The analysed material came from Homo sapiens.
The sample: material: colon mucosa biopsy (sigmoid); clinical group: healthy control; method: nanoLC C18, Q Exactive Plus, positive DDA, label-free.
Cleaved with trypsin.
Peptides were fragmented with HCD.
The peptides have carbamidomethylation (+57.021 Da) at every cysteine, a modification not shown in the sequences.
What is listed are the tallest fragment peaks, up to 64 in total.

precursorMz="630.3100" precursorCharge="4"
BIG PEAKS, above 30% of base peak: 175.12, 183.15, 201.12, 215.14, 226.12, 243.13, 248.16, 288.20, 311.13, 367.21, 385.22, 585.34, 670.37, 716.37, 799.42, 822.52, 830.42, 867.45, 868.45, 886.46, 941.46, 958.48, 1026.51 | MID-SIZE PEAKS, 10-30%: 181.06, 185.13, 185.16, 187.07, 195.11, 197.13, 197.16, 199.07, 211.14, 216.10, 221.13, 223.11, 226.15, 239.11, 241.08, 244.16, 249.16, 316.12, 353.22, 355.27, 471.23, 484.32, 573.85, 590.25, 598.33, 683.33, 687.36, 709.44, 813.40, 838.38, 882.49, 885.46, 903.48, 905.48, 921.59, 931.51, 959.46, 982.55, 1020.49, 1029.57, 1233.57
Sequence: KLLEGEESRLESGMQNMSIHTK via the M+1 peak (confidence 0.65) or KLLEGEESR[+0.9840]LESGMQNMSIHTK (confidence 0.15) or KLLEGEESRLESGMQ[+0.9840]NMSIHTK (confidence 0.10)
Taxon: Homo sapiens
Measured neutral mass: 2517.211 Da (M+1 peak)
Fragment assignments, taking the likeliest candidate:
385.22  y_3
585.34  y_5
830.42  y_7
243.13  int LE
670.37  b_6
716.37  y_6
248.16  y_2
367.21  y_3-H2O
215.14  int LE-CO
941.46  y_8-NH3
886.46  b_8
799.42  b_7
958.48  y_8
201.12  int SI
868.45  b_8-H2O
1233.57  y_11
239.11  int HT
187.07  int EG
355.27  b_3
471.23  y_8-NH3^2+
813.40  y_7-NH3
316.12  int EGE
484.32  b_4